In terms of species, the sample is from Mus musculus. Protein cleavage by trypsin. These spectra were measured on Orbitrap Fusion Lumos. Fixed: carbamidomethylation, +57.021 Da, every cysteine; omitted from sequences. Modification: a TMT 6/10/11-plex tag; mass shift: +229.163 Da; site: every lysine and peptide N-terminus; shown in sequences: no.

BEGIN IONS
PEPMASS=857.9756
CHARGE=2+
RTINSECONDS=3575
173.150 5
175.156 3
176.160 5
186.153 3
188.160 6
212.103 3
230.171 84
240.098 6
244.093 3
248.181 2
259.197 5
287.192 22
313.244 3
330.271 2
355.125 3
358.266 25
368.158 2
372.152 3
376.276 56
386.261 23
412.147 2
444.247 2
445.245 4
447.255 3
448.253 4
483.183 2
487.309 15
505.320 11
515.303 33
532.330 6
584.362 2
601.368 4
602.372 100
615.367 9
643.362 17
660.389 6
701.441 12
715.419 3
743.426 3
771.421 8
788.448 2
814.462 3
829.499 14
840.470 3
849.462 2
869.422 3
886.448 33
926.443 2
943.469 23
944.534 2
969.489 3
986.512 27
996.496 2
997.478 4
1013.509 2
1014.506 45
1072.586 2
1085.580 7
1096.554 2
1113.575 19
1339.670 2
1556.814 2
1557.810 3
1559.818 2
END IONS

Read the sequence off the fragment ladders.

A neutral mass of 1713.937 Da follows from the precursor at m/z 857.9756 with charge 2+.

The y ions, taken from the C-terminus, build up from water plus a proton (19.018):
y1 376.276: +357.258 = K(+229.16)
y2 505.320: +129.044 = E
y3 602.372: +97.052 = P
y4 701.441: +99.069 = V
y(n) 829.499: +128.058 = tentatively Q, or A + G, order unknown
y(n) 944.534: +115.035 = D
y(n) 1072.586: +128.052 = Q
End of the y ladder to MH+: 642.36 = a gap that this step does not resolve

b series, read from the N-terminus, beginning at a proton (1.007):
b1 287.192: +286.185 = G with the terminal +229.16
b2 386.261: +99.069 = V
b3 515.303: +129.042 = E
b4 643.362: +128.059 = Q
b5 771.421: +128.059 = Q
b6 886.448: +115.027 = D
b7 943.469: +57.021 = G
b8 1014.506: +71.037 = A
b9 1113.575: +99.069 = V
b11 1339.670: +226.095 = tentatively E + P, order unknown
Spacing between the final b ion and MH+ minus water: 357.26 = K(+229.16)

The peptide assignment is GVEQQDGAVPEK, for which the calculated mass is 1713.930 Da.

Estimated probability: 99%
Peak labels:
y1	376.276
y2	505.320
y3	602.372
y4	701.441
y6	829.499
y7	944.534
y8	1072.586
b1	287.192
b2	386.261
b3	515.303
b4	643.362
b5	771.421
b6	886.448
b7	943.469
b8	1014.506
b9	1113.575
b11	1339.670
y3-H2O	584.362
b6-NH3	869.422
b7-NH3	926.443
b8-H2O	996.496
b8-NH3	997.478
b9-NH3	1096.554
a1	259.197
a2	358.266
a3	487.309
a4	615.367
a5	743.426
a8	986.512
a9	1085.580
p-NH3^2	849.462
int(QD)	244.093
int(QQD)	372.152
intact tag	230.171